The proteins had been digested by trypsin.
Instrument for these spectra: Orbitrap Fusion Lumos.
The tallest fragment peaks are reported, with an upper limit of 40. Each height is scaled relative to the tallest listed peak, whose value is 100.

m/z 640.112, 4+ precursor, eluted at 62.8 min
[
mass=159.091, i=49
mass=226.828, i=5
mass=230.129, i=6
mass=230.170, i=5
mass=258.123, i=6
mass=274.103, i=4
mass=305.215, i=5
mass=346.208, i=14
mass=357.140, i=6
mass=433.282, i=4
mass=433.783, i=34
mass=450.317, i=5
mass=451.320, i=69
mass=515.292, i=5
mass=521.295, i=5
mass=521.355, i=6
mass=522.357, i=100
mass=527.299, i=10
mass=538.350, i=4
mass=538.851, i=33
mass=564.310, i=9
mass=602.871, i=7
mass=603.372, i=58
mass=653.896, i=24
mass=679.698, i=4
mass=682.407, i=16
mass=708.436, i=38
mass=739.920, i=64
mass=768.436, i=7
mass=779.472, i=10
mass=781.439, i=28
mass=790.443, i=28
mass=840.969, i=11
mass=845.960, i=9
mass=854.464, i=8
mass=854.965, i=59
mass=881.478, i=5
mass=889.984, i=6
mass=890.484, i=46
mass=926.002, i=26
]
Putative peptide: [TMTpro]-EK[TMTpro]PLESGDNEAAWAK[TMTpro] (0.90)
Intensity explained: 51%; Bonds covered: 7 of 14; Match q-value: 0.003; Protein's organism: Bdellovibrio bacteriovorus; Stretches of unproven order: E1-K2, P3-L4, S6-A11
Annotated peaks: imm(W) (159.091) | int AW-CO (230.129) | int AW (258.123) | int ESG (274.103) | whole tag (305.215) | y3-NH3++ (346.208) | b2++ (433.783) | y1 (451.320) | y2 (522.357) | b4++ (538.851) | b5++ (603.372) | y3 (708.436) | y4 (779.472)